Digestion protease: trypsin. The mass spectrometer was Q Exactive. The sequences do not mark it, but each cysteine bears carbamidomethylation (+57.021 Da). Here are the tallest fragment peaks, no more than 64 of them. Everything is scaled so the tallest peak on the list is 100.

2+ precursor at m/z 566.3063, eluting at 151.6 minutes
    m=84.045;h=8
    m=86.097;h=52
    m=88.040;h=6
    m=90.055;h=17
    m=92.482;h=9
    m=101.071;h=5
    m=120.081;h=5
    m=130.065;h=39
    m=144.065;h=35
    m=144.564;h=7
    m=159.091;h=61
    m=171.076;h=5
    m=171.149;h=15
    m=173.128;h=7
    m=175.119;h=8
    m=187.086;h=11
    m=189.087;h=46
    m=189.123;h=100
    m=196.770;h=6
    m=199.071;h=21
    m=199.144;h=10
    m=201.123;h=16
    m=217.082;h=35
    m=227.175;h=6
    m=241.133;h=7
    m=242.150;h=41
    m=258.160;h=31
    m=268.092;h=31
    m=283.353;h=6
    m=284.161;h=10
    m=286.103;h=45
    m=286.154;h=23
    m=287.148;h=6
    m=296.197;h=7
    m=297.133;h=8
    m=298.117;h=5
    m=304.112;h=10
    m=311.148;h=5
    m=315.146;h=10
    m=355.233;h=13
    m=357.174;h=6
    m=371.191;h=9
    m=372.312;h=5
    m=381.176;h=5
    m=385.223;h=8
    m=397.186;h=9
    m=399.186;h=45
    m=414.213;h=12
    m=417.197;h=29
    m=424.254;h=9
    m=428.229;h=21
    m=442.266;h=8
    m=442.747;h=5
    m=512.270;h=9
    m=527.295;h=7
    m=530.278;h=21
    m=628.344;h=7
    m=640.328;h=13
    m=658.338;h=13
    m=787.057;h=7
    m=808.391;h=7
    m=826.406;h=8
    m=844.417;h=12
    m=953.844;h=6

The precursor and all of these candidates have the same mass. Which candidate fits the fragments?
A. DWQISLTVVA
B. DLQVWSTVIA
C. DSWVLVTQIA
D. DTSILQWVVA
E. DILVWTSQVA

Selected: D, DTSILQWVVA. b and y ions matched to peaks: 3 for A, 2 for B, 1 for C, 8 for D and 2 for E.

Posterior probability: 99%
Explained peaks:
y1 90.06
y2 189.12
b2 217.08
b3 304.11
b4 417.20
b5 530.28
b6 658.34
b7 844.42
b2-H2O 199.07
b3-H2O 286.10
b4-H2O 399.19
b5-H2O 512.27
b6-H2O 640.33
b7-H2O 826.41
a1 88.04
a2 189.09
int VV-CO 171.15
int SI-CO 173.13
int VV 199.14
int SI 201.12
int IL 227.18
int LQ 242.15
int WV-CO 258.16
int WV 286.15
int QW-CO 287.15
int QW 315.15
int ILQ 355.23
int WVV 385.22
int QWV 414.21
int LQW 428.23
int SILQ 442.27
int LQWV 527.30
Q-NH3 immonium 84.05
L/I immonium 86.10
Q immonium 101.07
W immonium 159.09